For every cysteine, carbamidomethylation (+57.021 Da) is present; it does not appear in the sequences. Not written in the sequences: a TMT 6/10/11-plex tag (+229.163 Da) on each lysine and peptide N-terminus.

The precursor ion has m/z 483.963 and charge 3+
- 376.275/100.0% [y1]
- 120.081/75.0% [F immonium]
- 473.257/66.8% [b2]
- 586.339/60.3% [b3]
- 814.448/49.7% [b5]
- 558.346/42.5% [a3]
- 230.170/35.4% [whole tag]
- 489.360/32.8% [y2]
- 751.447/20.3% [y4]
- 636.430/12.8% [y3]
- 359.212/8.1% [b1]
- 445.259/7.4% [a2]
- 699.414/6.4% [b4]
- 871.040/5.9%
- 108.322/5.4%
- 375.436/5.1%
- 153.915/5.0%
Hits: {"ENLLDFIK": "99%"}
PTMs: only the fixed ones
Molecular formula: C62[13C]8H114N12[15N]2O18
Monoisotopic mass: 1448.8645 Da
Share of listed intensity explained: 96%
Protein's organism: Homo sapiens
Residues whose order the peaks leave open: none

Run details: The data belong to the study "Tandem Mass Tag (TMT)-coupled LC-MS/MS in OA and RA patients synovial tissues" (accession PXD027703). Sample source (organism): Homo sapiens. Sample details: run type: fraction series; material: synovial tissue; mixed groups: rheumatoid arthritis pools and osteoarthritis pools; extract: high pH reversed-phase peptide fraction. The peptides result from digestion with trypsin. Mass spectrometer Q Exactive, fragmentation HCD.